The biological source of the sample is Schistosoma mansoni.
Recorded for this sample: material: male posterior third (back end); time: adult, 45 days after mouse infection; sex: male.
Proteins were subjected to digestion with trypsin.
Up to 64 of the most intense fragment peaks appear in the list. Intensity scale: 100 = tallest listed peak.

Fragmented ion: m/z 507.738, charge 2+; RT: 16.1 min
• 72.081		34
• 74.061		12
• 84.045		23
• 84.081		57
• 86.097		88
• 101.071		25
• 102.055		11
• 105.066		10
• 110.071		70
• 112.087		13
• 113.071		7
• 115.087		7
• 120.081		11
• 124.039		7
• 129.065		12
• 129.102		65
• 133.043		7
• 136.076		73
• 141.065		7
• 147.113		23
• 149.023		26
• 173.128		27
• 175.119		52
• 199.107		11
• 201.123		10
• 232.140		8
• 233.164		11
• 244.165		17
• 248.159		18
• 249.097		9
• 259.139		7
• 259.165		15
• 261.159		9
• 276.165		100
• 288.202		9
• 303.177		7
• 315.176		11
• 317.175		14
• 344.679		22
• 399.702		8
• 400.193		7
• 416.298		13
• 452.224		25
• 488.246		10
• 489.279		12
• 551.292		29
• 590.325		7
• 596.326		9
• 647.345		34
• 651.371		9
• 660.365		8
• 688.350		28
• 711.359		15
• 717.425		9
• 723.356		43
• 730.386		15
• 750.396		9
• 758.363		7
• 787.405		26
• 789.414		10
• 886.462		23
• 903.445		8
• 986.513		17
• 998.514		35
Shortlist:
1. YGM(+15.99)GTSVQR (99%)
Modifications: oxidation on M3; Cleavages seen: 5 of 8; Measured neutral mass: 1013.461 Da
Ions assigned: 72.081 [immonium V], 74.061 [immonium T], 84.045 [immonium Q-17], 101.071 [immonium Q], 112.087 [immonium R-17], 136.076 [immonium Y], 175.119 [y1], 303.177 [y2], 489.279 [y4], 590.325 [y5], 647.345 [y6], 730.386 [y7-64], 787.405 [y8-64]